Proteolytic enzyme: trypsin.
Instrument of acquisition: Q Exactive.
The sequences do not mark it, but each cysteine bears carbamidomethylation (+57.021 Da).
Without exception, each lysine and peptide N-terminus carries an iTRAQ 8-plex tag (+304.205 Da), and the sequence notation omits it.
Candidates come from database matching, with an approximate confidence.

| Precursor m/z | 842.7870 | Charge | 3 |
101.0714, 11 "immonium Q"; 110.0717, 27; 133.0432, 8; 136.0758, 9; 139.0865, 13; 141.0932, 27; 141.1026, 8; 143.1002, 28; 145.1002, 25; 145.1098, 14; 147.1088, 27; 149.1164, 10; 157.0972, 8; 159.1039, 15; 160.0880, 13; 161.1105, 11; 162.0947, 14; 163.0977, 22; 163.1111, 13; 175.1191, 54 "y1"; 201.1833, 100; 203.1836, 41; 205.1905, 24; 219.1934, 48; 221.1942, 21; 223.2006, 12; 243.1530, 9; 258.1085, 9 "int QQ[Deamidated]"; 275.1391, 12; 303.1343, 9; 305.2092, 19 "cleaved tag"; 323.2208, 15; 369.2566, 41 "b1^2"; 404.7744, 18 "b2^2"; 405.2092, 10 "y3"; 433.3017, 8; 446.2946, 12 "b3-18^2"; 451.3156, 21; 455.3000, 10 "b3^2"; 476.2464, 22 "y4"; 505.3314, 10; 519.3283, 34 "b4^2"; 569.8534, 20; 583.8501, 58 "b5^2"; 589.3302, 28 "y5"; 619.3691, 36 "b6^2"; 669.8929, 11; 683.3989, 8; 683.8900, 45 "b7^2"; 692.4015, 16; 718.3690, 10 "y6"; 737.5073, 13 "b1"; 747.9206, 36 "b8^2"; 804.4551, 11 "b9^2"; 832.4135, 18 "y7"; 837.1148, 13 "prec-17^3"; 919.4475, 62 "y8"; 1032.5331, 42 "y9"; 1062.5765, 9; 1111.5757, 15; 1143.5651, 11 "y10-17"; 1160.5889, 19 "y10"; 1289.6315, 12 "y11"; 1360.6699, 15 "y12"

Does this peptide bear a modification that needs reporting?
Yes, this peptide carries deamidation on Q5.

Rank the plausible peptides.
{"KATQQ[Deamidated]AEQLSNELATER": 0.95}